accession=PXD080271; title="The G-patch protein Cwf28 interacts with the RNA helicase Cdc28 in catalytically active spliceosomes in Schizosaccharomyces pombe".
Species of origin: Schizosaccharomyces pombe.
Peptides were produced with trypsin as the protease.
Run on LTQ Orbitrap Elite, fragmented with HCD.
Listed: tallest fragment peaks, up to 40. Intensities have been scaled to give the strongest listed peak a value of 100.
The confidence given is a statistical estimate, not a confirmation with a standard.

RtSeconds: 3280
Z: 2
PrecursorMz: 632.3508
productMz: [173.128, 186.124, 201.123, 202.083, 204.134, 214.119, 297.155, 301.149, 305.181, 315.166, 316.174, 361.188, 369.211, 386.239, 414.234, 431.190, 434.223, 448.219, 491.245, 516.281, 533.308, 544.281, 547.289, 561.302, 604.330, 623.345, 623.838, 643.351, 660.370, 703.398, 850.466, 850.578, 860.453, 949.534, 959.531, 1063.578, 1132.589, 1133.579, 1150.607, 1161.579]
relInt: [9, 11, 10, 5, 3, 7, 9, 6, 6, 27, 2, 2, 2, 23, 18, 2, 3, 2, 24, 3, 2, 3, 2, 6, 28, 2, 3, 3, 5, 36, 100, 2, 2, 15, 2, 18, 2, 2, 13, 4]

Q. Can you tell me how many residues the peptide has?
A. 12 residues.

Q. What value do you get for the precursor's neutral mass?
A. Evaluating 2 × (m/z − 1.00728) gives 1262.687 Da.

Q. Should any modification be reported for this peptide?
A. No modification to report.

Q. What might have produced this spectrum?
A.
- LSNVFVIGETGK (near certain, 99%)

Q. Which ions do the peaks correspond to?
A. 173.128 [a2], 186.124 [y2-H2O], 201.123 [b2], 202.083 [int SN], 204.134 [y2], 214.119 [int NV], 297.155 [b3-H2O], 301.149 [int SNV], 305.181 [y3], 315.166 [b3], 361.188 [int NVF], 386.239 [a4], 414.234 [b4], 434.223 [y4], 448.219 [int SNVF], 491.245 [y5], 533.308 [a5], 544.281 [b5-NH3], 561.302 [b5], 604.330 [y6], 623.345 [precursor-H2O++], 623.838 [precursor-NH3++], 660.370 [b6], 703.398 [y7], 850.466 [y8], 949.534 [y9], 1063.578 [y10], 1132.589 [y11-H2O], 1133.579 [y11-NH3], 1150.607 [y11]